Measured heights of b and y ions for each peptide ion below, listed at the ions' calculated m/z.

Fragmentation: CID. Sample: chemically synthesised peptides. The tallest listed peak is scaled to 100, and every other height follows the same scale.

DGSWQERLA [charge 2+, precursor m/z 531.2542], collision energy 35
173.056 1 b2
203.139 7 y2
260.088 4 b3
359.240 21 y3
401.714 6 y6^2
430.188 29 b7^2
445.230 14 y7^2
446.167 10 b4
473.741 30 y8^2
486.730 100 b8^2
488.283 52 y4
574.226 9 b5
616.341 59 y5
703.268 8 b6
802.421 17 y6
859.369 26 b7
889.453 3 y7
946.474 2 y8
972.453 2 b8

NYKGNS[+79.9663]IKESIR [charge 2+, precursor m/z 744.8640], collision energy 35
278.114 7 b2
288.203 6 y2
372.639 2 b6^2
373.232 3 y6^2
375.235 20 y3
406.208 10 b3
429.181 6 b7^2
463.230 14 b4
493.229 7 b8^2
504.278 24 y4
513.753 4 y8^2
542.263 5 y9^2
557.750 86 b9^2
577.273 9 b5
601.266 3 b10^2
606.311 43 y10^2
632.373 38 y5
657.808 9 b11^2
687.842 100 y11^2
857.355 2 b7
912.455 9 y7
985.450 44 b8
1026.498 5 y8
1083.519 31 y9
1114.493 5 b9
1201.525 1 b10
1211.614 5 y10
1314.609 5 b11

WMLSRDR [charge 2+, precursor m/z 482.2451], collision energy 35
175.119 52 y1
267.143 1 y4^2
290.146 26 y2
318.127 14 b2
323.685 13 y5^2
337.676 2 b5^2
389.205 13 y6^2
395.189 1 b6^2
431.211 6 b3
446.247 3 y3
518.243 1 b4
533.279 5 y4
646.363 14 y5
674.344 6 b5
777.404 2 y6
789.371 100 b6

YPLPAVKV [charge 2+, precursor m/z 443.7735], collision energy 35
246.181 9 y2
257.173 8 y5^2
261.123 33 b2
313.715 20 y6^2
345.250 3 y3
362.242 55 y7^2
374.207 36 b3
385.234 7 b7^2
416.287 3 y4
513.340 100 y5
542.297 2 b5
626.424 49 y6
641.366 27 b6
723.476 19 y7
769.461 14 b7

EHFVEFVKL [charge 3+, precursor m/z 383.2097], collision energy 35
132.102 11 y1
180.136 2 y3^2
253.670 47 y4^2
257.126 2 b4^2
260.197 17 y2
267.109 4 b2
318.192 15 y5^2
321.648 59 b5^2
359.265 51 y3
367.726 12 y6^2
395.182 8 b6^2
414.177 5 b3
444.716 3 b7^2
506.334 100 y4
508.764 21 b8^2
509.790 13 y8^2
513.246 28 b4
635.376 18 y5
642.288 15 b5
888.425 1 b7

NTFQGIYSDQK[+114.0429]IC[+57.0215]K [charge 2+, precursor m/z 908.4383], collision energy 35
307.143 8 y2
363.166 4 b3
420.228 7 y3
491.225 4 b4
496.745 1 y7^2
548.246 5 b5
578.277 2 y8^2
634.819 1 y9^2
661.330 11 b6
662.365 11 y4
663.330 4 y10^2
727.359 7 y11^2
755.370 1 b12^2
790.424 21 y5
800.893 28 y12^2
824.394 6 b7
835.386 1 b13^2
851.417 23 y13^2
992.483 48 y7
1026.453 6 b9
1154.511 3 b10
1155.546 100 y8
1268.630 10 y9
1325.652 46 y10
1396.649 7 b11
1453.710 10 y11
1509.733 11 b12
1600.779 2 y12
1669.764 2 b13

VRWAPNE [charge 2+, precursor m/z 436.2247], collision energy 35
148.060 13 y1
256.177 8 b2
262.103 5 y2
305.677 3 b5^2
359.156 83 y3
362.698 11 b6^2
386.690 3 y6^2
430.193 21 y4
513.293 100 b4
610.346 6 b5
616.273 6 y5
724.389 33 b6

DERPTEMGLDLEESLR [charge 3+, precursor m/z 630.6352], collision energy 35
201.093 2 b3^2
245.077 2 b2
288.203 17 y2
317.164 2 y5^2
364.664 3 b6^2
373.706 11 y6^2
375.235 40 y3
401.178 10 b3
430.184 8 b7^2
431.219 11 y7^2
458.695 16 b8^2
487.761 12 y8^2
498.231 2 b4
504.278 81 y4
515.237 95 b9^2
516.272 18 y9^2
572.751 86 b10^2
581.792 8 y10^2
599.278 5 b5
693.814 100 b12^2
728.321 17 b6
745.364 10 y13^2
746.404 43 y6
758.335 54 b13^2
801.851 49 b14^2
823.414 3 y14^2
858.393 29 b15^2
859.361 25 b7
861.431 61 y7
916.383 18 b8
974.515 4 y8
1029.467 13 b9
1031.537 9 y9
1144.494 17 b10
1257.578 2 b11